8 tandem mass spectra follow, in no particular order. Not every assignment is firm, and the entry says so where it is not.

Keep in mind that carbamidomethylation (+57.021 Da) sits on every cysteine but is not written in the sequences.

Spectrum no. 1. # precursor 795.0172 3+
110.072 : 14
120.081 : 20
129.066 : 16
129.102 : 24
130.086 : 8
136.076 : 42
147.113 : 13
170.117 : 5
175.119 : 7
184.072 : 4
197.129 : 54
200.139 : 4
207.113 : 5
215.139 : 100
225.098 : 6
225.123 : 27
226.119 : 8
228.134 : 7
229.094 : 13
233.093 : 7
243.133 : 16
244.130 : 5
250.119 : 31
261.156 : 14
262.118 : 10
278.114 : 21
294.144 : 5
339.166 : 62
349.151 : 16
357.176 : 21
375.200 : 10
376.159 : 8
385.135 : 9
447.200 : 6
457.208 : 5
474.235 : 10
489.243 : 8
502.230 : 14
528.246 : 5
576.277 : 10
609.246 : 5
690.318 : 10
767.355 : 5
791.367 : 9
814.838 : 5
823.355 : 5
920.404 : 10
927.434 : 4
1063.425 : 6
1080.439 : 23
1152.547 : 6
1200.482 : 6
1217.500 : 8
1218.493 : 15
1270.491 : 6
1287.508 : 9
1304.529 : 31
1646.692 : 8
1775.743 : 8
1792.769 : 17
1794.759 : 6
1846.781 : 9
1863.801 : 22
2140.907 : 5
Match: EINYAFNNISHCETNSNNNK
Chance of being right: 0.99
Matched intensity: 79%
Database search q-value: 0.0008
Peak labels: 110.072 immonium H; 120.081 immonium F; 129.102 y(1)-H2O; 130.086 y(1)-NH3; 136.076 immonium Y; 147.113 y(1); 200.139 internal-IN-CO; 215.139 a(2); 225.098 internal-SH; 225.123 b(2)-H2O; 228.134 internal-IN; 229.094 internal-NN; 243.133 b(2); 244.130 y(2)-NH3; 250.119 internal-NY-CO; 261.156 y(2); 262.118 internal-FN; 278.114 internal-NY; 339.166 b(3)-H2O; 349.151 internal-NYA; 357.176 b(3); 375.200 y(3); 376.159 internal-FNN; 447.200 internal-AFNN; 489.243 y(4); 502.230 b(4)-H2O; 576.277 y(5); 609.246 y(10)²⁺; 690.318 y(6); 791.367 y(7); 814.838 y(14)-NH3²⁺; 823.355 y(14)²⁺; 920.404 y(8); 1063.425 y(9)-NH3; 1080.439 y(9); 1200.482 y(10)-NH3; 1217.500 y(10); 1287.508 y(11)-NH3; 1304.529 y(11); 1775.743 y(15)-NH3; 1792.769 y(15); 1846.781 y(16)-NH3; 1863.801 y(16); 2140.907 y(18)

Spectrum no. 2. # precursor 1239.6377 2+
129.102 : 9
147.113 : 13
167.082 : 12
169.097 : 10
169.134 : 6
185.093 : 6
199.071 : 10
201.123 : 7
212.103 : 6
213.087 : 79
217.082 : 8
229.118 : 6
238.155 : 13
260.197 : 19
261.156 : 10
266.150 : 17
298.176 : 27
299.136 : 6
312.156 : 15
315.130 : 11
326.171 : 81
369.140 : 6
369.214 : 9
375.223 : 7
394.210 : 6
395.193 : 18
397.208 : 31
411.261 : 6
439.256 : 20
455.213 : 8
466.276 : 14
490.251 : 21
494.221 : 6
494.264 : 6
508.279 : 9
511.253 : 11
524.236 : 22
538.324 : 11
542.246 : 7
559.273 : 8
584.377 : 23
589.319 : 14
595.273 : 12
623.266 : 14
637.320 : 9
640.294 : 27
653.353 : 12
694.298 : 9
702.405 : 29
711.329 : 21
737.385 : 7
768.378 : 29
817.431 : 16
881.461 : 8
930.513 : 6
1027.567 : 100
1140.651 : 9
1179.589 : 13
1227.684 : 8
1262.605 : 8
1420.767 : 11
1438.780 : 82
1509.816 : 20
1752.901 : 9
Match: ESIPDIANEAPNSLPLDLVDDIK
Chance of being right: 0.99
Matched intensity: 63%
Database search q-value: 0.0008
Peak labels: 129.102 y(1)-H2O; 147.113 y(1); 199.071 b(2)-H2O; 217.082 b(2); 260.197 y(2); 298.176 internal-SIP; 299.136 internal-PNS; 312.156 b(3)-H2O; 315.130 internal-ANE; 326.171 internal-IPD; 375.223 y(3); 397.208 internal-PDIA; 411.261 internal-SLPL; 439.256 internal-IPDI; 490.251 y(4); 511.253 internal-PDIAN; 524.236 b(5)-H2O; 538.324 internal-PLDLV; 542.246 b(5); 589.319 y(5); 637.320 b(6)-H2O; 640.294 internal-PDIANE; 653.353 internal-PLDLVD; 702.405 y(6); 817.431 y(7); 930.513 y(8); 1027.567 y(9); 1140.651 y(10); 1227.684 y(11); 1420.767 y(13)-H2O; 1438.780 y(13); 1509.816 y(14); 1752.901 y(16)

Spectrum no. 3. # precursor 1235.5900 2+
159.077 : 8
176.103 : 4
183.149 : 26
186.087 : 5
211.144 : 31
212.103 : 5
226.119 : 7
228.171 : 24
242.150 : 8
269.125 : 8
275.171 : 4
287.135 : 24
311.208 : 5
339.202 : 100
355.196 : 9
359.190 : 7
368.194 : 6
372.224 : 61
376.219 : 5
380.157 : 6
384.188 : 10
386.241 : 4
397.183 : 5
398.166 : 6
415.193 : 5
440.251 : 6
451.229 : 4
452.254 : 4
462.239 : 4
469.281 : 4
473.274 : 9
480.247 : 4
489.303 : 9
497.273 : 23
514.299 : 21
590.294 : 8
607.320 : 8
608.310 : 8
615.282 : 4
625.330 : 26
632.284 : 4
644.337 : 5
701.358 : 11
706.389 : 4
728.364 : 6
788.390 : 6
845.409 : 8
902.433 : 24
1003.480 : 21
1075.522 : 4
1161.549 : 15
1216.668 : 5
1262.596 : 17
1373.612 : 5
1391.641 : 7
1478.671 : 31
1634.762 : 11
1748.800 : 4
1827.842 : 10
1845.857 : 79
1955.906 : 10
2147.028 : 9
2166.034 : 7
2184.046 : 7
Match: TGQPLQPNGVSETSATGGSGGNTPGAK
Chance of being right: 0.99
Matched intensity: 80%
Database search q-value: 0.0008
Peak labels: 159.077 b(2); 183.149 internal-PL-CO; 186.087 internal-GQ; 211.144 internal-PL; 212.103 internal-PN; 226.119 internal-QP; 242.150 internal-LQ; 269.125 b(3)-H2O; 275.171 y(3); 287.135 b(3); 339.202 internal-QPL; 355.196 y(4)-NH3; 368.194 internal-PNGV; 372.224 y(4); 384.188 b(4); 397.183 internal-QPNG; 473.274 y(5); 480.247 b(5)-NH3; 497.273 b(5); 607.320 b(6)-H2O; 608.310 b(6)-NH3; 625.330 b(6); 644.337 y(7); 701.358 y(8); 788.390 y(9); 845.409 y(10); 902.433 y(11); 1003.480 y(12); 1161.549 y(14); 1262.596 y(15); 1391.641 y(16); 1478.671 y(17); 1634.762 y(19); 1748.800 y(20); 1827.842 y(21)-H2O; 1845.857 y(21); 1955.906 y(22)-H2O; 2166.034 y(24)-H2O; 2184.046 y(24)

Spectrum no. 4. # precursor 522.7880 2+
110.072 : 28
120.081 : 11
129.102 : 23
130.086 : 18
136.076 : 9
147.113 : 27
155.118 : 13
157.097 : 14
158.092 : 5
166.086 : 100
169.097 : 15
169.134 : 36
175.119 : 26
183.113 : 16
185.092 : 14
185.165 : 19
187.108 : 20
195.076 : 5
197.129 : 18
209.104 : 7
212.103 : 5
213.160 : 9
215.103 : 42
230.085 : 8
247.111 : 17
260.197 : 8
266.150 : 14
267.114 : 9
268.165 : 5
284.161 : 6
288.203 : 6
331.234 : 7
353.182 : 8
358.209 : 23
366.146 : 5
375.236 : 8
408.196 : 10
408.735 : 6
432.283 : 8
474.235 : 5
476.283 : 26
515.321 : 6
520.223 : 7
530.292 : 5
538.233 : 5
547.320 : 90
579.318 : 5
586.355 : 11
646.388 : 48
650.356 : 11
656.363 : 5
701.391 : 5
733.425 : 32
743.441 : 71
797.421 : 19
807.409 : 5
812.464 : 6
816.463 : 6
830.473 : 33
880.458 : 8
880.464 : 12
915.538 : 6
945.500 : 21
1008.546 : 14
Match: VDSPVATSLR
Chance of being right: 0.99
Matched intensity: 42%
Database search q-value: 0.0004
Peak labels: 158.092 y(1)-NH3; 175.119 y(1); 187.108 a(2); 215.103 b(2); 266.150 internal-SPV-H2O; 268.165 internal-PVA; 284.161 internal-SPV; 288.203 y(2); 358.209 y(3)-NH3; 375.236 y(3); 476.283 y(4); 530.292 y(5)-NH3; 547.320 y(5); 646.388 y(6); 743.441 y(7); 812.464 y(8)-H2O; 830.473 y(8); 945.500 y(9)

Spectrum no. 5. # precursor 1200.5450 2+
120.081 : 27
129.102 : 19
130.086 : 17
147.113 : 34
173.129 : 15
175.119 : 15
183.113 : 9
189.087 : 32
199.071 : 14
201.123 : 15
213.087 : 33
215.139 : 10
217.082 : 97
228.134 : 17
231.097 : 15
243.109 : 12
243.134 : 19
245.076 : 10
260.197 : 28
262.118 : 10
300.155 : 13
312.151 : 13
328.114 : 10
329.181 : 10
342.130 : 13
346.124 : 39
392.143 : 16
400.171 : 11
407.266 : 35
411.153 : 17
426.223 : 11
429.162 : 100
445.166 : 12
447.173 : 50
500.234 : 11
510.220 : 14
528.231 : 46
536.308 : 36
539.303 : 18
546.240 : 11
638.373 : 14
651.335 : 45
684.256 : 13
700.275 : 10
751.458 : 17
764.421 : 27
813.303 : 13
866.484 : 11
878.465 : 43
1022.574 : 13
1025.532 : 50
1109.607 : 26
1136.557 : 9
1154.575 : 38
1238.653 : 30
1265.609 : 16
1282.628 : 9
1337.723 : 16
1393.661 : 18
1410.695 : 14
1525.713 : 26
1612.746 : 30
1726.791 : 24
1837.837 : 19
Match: SEETVQNSDQQEFNLDEFLK
Chance of being right: 0.99
Matched intensity: 78%
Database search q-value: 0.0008
Peak labels: 120.081 immonium F; 129.102 y(1)-H2O; 130.086 y(1)-NH3; 147.113 y(1); 173.129 internal-TV-CO; 183.113 internal-TV-H2O; 189.087 a(2); 199.071 b(2)-H2O; 201.123 internal-TV; 213.087 internal-ET-H2O; 217.082 b(2); 228.134 internal-VQ; 231.097 internal-ET; 243.109 internal-QN; 245.076 internal-DE; 260.197 y(2); 262.118 internal-FN; 328.114 b(3)-H2O; 329.181 internal-TVQ; 346.124 b(3); 392.143 internal-DEF; 407.266 y(3); 429.162 b(4)-H2O; 445.166 internal-QNSD; 447.173 b(4); 528.231 b(5)-H2O; 536.308 y(4); 546.240 b(5); 651.335 y(5); 764.421 y(6); 878.465 y(7); 1025.532 y(8); 1136.557 y(9)-H2O; 1154.575 y(9); 1265.609 y(10)-NH3; 1282.628 y(10); 1393.661 y(11)-NH3; 1410.695 y(11); 1525.713 y(12); 1612.746 y(13); 1726.791 y(14); 1837.837 y(15)-NH3

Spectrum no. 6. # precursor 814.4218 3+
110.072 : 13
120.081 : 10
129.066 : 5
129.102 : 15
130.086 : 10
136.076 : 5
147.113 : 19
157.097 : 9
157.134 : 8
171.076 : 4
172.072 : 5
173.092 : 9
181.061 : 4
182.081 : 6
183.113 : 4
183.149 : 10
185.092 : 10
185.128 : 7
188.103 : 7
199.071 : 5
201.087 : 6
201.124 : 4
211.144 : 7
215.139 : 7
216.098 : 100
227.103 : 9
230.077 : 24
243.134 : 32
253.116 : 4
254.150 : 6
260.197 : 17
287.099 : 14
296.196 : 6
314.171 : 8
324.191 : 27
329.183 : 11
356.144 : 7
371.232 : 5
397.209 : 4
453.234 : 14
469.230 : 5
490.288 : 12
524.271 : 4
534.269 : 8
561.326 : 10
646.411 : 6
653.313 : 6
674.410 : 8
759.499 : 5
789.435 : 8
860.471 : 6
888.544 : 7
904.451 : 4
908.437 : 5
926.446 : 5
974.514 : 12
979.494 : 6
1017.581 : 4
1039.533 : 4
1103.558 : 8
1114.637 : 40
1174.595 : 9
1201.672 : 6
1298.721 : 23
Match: NTTGIHLWSEPIITTLETTGEK
Chance of being right: 0.35
Lower-ranked matches: EPLITEEVRDQLEQCLEVLK (0.25)
The fragments do not clearly separate these candidates.
Peak labels under the best match: 110.072 immonium H; 129.102 y(1)-H2O; 130.086 y(1)-NH3; 147.113 y(1); 188.103 a(2); 199.071 b(2)-NH3; 216.098 b(2); 453.234 b(8)-H2O²⁺; 979.494 y(9)

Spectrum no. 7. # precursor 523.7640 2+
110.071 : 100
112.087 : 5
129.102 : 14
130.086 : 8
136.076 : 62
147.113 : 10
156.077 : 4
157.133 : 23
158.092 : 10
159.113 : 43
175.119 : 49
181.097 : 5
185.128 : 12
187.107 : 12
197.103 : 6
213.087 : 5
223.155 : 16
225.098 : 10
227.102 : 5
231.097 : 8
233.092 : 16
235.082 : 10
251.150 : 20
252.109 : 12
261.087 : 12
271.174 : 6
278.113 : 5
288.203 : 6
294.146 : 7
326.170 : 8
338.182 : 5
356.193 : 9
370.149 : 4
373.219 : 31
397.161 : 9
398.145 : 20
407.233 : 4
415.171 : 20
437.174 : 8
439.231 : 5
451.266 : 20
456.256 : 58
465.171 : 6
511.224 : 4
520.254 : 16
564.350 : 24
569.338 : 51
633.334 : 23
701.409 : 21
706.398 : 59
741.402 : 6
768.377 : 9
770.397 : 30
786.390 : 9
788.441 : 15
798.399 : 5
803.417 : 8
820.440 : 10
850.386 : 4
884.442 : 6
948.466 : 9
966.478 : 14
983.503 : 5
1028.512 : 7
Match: EESHLYLR
Chance of being right: 0.90
Matched intensity: 34%
Peak labels: 110.071 immonium H; 112.087 immonium R-NH3; 136.076 immonium Y; 158.092 y(1)-NH3; 175.119 y(1); 231.097 a(2); 233.092 b(4)-H2O²⁺; 271.174 y(2)-NH3; 288.203 y(2); 338.182 internal-SHL; 451.266 y(3); 465.171 b(4)-H2O; 564.350 y(4); 701.409 y(5); 788.441 y(6)

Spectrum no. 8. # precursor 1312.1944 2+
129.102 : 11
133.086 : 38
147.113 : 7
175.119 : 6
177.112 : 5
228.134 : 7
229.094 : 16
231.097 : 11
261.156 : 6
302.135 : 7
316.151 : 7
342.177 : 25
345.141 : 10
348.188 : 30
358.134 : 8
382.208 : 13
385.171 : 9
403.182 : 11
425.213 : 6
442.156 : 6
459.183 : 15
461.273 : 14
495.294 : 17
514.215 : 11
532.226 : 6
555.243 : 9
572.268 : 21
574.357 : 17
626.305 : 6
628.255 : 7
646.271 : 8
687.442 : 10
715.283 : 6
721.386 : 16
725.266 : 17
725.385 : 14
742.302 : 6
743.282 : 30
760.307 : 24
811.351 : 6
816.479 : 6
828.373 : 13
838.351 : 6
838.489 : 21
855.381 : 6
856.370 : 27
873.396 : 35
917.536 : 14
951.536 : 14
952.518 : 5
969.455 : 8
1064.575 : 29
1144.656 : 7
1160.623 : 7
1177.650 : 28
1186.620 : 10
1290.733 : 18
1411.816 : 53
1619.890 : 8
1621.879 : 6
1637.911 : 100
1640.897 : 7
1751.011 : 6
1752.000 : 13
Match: SDVTENNIIPEPGLNITEILISNK
Chance of being right: 0.99
Matched intensity: 66%
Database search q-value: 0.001
Peak labels: 129.102 y(1)-H2O; 147.113 y(1); 228.134 internal-NI; 229.094 internal-NN; 231.097 internal-TE; 261.156 y(2); 302.135 b(3); 316.151 internal-DVT; 342.177 internal-NNI; 345.141 internal-TEN; 348.188 y(3); 358.134 internal-ENN; 382.208 internal-PGLN; 385.171 b(4)-H2O; 403.182 b(4); 459.183 internal-TENN; 461.273 y(4); 495.294 internal-PGLNI; 514.215 b(5)-H2O; 532.226 b(5); 574.357 y(5); 628.255 b(6)-H2O; 646.271 b(6); 687.442 y(6); 742.302 b(7)-H2O; 743.282 b(7)-NH3; 760.307 b(7); 816.479 y(7); 855.381 b(8)-H2O; 856.370 b(8)-NH3; 873.396 b(8); 917.536 y(8); 969.455 b(9)-NH3; 1144.656 y(10); 1411.816 y(13); 1619.890 y(15)-H2O; 1637.911 y(15); 1751.011 y(16); 1752.000 y(16) 13C

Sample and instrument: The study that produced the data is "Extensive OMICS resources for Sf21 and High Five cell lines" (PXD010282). Species in the dataset: Spodoptera frugiperda and Trichoplusia ni. Proteolysis was carried out with trypsin. Note that fragments of known charge are reported as if singly charged.